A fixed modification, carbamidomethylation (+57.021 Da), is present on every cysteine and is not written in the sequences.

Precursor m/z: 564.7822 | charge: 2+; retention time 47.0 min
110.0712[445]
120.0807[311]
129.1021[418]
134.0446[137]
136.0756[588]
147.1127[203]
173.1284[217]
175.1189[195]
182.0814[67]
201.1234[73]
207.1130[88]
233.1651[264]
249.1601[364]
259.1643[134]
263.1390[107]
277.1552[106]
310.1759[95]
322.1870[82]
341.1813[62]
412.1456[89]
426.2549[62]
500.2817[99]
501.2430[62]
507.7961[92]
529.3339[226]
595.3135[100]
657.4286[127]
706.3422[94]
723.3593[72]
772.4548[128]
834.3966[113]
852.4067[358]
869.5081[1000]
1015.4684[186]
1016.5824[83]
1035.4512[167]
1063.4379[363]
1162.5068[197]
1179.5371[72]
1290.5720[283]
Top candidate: LYEQGDIYK - 99%
Mods: none; Formula: C52H77N11O17; Cleavages seen: 6 of 8; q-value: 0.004; Stretches of unproven order: G5-I7
Peak labels: 147.11 is y1, 310.18 is y2, 595.31 is y5, 723.36 is y6, 852.41 is y7, 1015.47 is y8, 277.16 is b2, 129.10 is y1-H2O, 706.34 is y6-NH3, 834.40 is y7-H2O, 249.16 is a2, 136.08 is imm Y

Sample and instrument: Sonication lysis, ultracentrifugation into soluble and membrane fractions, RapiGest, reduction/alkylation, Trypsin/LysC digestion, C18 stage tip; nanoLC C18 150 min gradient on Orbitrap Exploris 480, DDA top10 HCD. The digestion used trypsin. Note that the instrument was Orbitrap Exploris 480.